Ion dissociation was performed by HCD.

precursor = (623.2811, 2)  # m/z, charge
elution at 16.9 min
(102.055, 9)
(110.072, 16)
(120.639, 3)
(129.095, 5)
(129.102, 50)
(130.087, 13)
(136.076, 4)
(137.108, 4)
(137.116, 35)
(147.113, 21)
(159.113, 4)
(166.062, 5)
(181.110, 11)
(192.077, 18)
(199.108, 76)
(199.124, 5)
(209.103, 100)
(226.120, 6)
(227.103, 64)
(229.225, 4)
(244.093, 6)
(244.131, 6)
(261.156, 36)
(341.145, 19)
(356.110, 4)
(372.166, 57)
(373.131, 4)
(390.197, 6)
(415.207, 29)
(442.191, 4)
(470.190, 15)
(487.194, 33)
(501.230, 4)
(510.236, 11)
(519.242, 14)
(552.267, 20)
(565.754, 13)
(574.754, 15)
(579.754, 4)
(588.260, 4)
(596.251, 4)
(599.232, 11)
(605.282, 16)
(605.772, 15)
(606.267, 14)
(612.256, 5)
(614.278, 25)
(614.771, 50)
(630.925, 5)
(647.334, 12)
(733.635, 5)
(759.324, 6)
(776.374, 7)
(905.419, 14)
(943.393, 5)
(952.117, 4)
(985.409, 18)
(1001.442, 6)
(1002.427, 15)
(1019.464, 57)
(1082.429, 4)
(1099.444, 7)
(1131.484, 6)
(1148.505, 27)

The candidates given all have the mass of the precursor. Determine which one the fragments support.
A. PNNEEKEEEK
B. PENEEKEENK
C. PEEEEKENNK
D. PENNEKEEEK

Answer B: PENEEKEENK. The b and y ions that match come to 4 for A, 17 for B, 9 for C and 9 for D.

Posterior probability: 0.99
Peak annotations: 102.06 -> imm. E, 129.10 -> y1-H2O, 130.09 -> y1-NH3, 147.11 -> y1, 199.11 -> a2, 227.10 -> b2, 244.09 -> internal-EN, 244.13 -> y2-NH3, 261.16 -> y2, 341.15 -> b3, 390.20 -> y3, 442.19 -> a4, 470.19 -> b4, 501.23 -> y4-H2O, 510.24 -> y8^2+, 519.24 -> y4, 565.75 -> y9-H2O^2+, 574.75 -> y9^2+, 599.23 -> b5, 614.28 -> precursor-H2O^2+, 614.77 -> precursor-NH3^2+, 647.33 -> y5, 776.37 -> y6, 905.42 -> y7, 985.41 -> b8, 1001.44 -> y8-H2O, 1002.43 -> y8-NH3, 1019.46 -> y8, 1082.43 -> b9-NH3, 1099.44 -> b9, 1131.48 -> y9-NH3, 1148.51 -> y9